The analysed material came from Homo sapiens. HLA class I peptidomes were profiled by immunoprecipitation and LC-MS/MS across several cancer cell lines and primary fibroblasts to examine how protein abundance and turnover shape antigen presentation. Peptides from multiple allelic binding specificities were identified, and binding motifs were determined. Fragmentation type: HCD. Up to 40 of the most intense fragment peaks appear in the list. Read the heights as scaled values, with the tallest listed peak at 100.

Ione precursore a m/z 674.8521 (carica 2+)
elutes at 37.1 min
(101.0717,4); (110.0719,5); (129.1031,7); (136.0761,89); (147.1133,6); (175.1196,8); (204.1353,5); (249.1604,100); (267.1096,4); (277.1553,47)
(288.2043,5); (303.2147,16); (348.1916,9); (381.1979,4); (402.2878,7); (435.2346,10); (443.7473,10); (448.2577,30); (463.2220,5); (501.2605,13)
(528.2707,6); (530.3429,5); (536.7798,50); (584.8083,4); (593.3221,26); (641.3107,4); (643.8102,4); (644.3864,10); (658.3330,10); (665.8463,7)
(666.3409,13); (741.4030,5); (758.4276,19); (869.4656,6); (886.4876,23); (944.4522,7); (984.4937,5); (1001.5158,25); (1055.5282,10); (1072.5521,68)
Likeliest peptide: YLADQNNQVRK
Estimated probability: 0.99
Alternative assignments: none
Elemental formula: C57H93N19O19; Precursor error: +0.1 ppm; Matched intensity: 88%; Bonds covered: 10 of 10; Taxon: Homo sapiens; Observed mass: 1347.690 Da; Stretches of unproven order: none
Peak assignments: Imm-Q = 101.0717, y1-H2O = 129.1031, Imm-Y = 136.0761, y1 = 147.1133, a2 = 249.1604, b2 = 277.1553, y2 = 303.2147, b3 = 348.1916, y3 = 402.2878, y7-NH3^2 = 435.2346, y7^2 = 443.7473, b4 = 463.2220, y8^2 = 501.2605, y9-NH3^2 = 528.2707, y4 = 530.3429, y9^2 = 536.7798, y10-NH3^2 = 584.8083, y10^2 = 593.3221, y5 = 644.3864, prec-H2O^2 = 665.8463, prec-NH3^2 = 666.3409, y6-NH3 = 741.4030, y6 = 758.4276, y7-NH3 = 869.4656, y7 = 886.4876, y8-NH3 = 984.4937, y8 = 1001.5158, y9-NH3 = 1055.5282, y9 = 1072.5521